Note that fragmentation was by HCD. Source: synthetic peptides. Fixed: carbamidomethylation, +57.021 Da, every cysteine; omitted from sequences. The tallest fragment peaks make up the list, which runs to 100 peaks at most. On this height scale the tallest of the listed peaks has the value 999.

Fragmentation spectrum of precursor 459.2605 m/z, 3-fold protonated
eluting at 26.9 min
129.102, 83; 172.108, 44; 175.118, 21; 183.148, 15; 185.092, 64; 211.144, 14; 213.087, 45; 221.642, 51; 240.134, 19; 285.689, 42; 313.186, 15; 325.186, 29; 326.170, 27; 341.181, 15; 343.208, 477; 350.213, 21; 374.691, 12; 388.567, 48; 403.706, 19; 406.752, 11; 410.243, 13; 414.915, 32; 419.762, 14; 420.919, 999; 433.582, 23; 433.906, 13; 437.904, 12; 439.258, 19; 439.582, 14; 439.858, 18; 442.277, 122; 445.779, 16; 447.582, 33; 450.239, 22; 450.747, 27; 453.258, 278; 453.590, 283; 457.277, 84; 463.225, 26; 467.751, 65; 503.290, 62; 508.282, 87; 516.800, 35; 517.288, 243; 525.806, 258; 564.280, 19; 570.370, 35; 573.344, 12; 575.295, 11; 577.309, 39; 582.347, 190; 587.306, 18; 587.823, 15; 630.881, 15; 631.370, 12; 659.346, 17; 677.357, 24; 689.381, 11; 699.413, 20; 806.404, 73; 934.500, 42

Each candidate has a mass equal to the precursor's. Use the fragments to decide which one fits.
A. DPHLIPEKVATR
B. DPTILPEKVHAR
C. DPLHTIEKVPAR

DPLHTIEKVPAR, listed as C.

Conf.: 0.99
Explained peaks:
172.108: y3²⁺
175.118: y1
183.148: PL-CO internal
185.092: a2
211.144: PL internal
213.087: b2
221.642: y4²⁺
285.689: y5²⁺
326.170: b3
343.208: y3
350.213: y6²⁺
388.567: y10³⁺
403.706: b7²⁺
406.752: y7²⁺
420.919: y11³⁺
442.277: y4
453.258: prec-H2O³⁺
453.590: prec-NH3³⁺
457.277: y8²⁺
463.225: b4
467.751: b8²⁺
508.282: b9-H2O²⁺
516.800: y9-H2O²⁺
517.288: b9²⁺
525.806: y9²⁺
564.280: b5
570.370: y5
573.344: y10-H2O²⁺
582.347: y10²⁺
630.881: y11²⁺
659.346: b6-H2O
677.357: b6
699.413: y6
806.404: b7
934.500: b8